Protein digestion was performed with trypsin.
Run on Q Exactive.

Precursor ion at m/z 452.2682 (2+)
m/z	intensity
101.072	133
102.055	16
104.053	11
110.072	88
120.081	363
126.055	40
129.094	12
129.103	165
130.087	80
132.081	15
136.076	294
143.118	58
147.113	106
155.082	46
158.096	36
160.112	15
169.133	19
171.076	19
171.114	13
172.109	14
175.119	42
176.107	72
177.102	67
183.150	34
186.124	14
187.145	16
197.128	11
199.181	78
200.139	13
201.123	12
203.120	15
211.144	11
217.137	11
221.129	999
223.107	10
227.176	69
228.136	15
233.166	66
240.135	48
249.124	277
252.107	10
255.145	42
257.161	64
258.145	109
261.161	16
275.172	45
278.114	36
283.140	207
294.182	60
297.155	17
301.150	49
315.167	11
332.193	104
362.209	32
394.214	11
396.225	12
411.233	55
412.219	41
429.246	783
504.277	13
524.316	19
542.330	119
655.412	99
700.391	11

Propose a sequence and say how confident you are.
TFILPGQK
Confidence: almost certain

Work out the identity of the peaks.
- 221.129: a2
- 429.246: y4
- 120.081: F immonium
- 249.124: b2
- 283.140: int(PGQ)
- 129.103: y1-H2O
- 101.072: Q immonium
- 542.330: y5
- 258.145: y2-NH3
- 147.113: y1
- 332.193: y3
- 655.412: y6
- 130.087: y1-NH3
- 199.181: int(IL-CO)
- 227.176: int(IL)
- 233.166: int(FI-CO)
- 257.161: y2-H2O
- 411.233: y4-H2O
- 155.082: int(PG)
- 275.172: y2
- 412.219: y4-NH3
- 183.150: int(LP-CO)
- 362.209: b3
- 261.161: int(FI)
- 396.225: int(LPGQ)
- 315.167: y3-NH3
- 211.144: int(LP)

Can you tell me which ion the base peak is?
Identity of m/z 221.129: a2 - the first 2 residues (TF), charge 1+, minus CO.

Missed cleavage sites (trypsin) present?
Missed cleavages: none.